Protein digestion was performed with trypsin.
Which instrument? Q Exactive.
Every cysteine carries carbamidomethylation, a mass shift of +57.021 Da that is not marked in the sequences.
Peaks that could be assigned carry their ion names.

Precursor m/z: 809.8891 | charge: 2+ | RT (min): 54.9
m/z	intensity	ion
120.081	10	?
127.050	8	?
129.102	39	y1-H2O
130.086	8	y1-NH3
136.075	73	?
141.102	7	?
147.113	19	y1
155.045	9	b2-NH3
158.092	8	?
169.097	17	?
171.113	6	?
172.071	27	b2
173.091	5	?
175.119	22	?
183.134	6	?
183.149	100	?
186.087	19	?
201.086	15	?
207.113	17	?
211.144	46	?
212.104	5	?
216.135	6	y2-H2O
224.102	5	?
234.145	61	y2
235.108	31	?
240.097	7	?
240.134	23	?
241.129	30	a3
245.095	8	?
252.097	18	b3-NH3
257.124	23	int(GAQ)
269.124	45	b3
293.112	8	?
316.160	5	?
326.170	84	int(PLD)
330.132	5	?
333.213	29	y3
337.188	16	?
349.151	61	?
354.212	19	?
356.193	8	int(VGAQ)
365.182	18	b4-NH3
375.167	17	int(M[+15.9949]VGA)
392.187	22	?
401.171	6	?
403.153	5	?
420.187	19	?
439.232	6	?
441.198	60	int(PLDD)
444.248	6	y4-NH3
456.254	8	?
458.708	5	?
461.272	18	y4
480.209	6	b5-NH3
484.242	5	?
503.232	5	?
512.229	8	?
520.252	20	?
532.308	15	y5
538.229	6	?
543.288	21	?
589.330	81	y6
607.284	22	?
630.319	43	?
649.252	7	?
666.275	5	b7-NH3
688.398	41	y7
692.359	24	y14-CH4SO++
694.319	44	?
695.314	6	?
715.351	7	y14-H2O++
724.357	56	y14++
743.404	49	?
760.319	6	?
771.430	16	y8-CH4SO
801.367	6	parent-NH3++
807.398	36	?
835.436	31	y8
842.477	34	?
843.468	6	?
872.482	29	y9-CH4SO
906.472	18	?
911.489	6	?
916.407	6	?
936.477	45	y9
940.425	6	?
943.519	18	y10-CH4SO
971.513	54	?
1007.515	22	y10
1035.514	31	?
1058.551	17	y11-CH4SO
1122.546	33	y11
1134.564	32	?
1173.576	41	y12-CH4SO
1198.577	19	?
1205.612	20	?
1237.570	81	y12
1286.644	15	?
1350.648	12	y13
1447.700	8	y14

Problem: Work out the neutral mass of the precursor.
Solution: 1617.764 Da, the result of (m/z minus 1.00728) times 2.

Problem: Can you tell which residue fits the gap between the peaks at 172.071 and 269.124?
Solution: The difference is 97.053, which corresponds to proline (P), residue mass 97.053.

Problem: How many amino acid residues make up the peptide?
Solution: Length: 16 residues.

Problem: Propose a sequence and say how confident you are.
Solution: GNPLDDATM[+15.9949]VGAQVSK
Confidence: 99%
Alternative assignments: none close

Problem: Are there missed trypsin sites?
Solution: Count: 0.

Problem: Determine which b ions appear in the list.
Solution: b2 and b3.

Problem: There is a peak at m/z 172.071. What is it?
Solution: m/z 172.071 represents b2, namely the first 2 residues (GN), charge 1+.

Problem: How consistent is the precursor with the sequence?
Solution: Calculated m/z: 809.8907; error: -2.0 ppm.